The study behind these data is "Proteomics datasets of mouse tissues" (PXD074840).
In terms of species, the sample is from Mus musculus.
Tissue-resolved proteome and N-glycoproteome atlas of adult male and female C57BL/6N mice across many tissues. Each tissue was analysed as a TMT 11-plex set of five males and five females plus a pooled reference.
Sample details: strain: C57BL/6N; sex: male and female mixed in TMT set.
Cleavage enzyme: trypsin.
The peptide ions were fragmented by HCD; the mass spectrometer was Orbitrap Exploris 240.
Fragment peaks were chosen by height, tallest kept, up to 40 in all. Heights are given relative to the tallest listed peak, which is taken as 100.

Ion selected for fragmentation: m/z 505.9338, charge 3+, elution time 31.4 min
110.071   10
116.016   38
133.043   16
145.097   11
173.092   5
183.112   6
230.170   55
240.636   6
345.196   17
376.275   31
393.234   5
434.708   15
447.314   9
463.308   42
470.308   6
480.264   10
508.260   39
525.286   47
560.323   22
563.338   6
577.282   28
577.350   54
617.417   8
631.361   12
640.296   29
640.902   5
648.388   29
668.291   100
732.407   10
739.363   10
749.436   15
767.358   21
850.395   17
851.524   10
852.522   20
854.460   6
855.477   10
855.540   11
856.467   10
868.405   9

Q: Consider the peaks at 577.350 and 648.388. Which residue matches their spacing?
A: The gap comes to 71.038. The residue that fits is alanine (A), residue mass 71.037.

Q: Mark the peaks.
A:
- y(1)+ +K(tmt), 376.28
- y(2)+ +S, 463.31
- y(3)+ +N, 577.35
- y(4)+ +A, 648.39
- y(5)+ +T, 749.44
- b(1)+ +(tmt)-D, 345.20
- b(2)+ +Y, 508.26
- b(3)+ +C(cam), 668.29
- b(4)+ +V, 767.36
- b(5)+ +T, 868.41
- y(3)-NH3+, 560.32
- y(4)-NH3+, 631.36
- y(5)-NH3+, 732.41
- b(5)-H2O+, 850.40
- a(2)+, 480.26
- a(3)+, 640.30
- a(4)+, 739.36
- TA-CO internal, 145.10
- TA internal, 173.09
- imm C(cam), 133.04
- intact tag, 230.17

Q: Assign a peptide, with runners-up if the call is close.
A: (tmt)-DYC(cam)VTANSK(tmt)
Probability: 99%

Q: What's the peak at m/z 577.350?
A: That peak, m/z 577.350, is y(3)+: the last 3 residues (NSK), charge 1+.

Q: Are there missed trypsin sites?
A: None were missed.

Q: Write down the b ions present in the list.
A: b1, b2, b3, b4 and b5.

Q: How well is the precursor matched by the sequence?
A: We calculate m/z 505.9341, so the error is -0.6 ppm.